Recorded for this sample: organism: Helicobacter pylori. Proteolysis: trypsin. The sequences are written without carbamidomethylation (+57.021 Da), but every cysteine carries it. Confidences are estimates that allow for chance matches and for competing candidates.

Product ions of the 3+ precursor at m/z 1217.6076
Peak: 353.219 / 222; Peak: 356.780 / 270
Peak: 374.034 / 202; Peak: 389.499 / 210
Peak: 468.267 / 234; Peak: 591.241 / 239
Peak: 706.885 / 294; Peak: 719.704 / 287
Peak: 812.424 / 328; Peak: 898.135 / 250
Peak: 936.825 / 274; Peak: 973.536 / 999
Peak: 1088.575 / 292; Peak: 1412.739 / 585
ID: TPYIFEYNSQLLEAFPNPNPNLDPLITLECK (0.60)
Explained peaks: 973.536 -> y8 | 1412.739 -> y12 | 812.424 -> y14++ | 706.885 -> y12++ | 1088.575 -> y9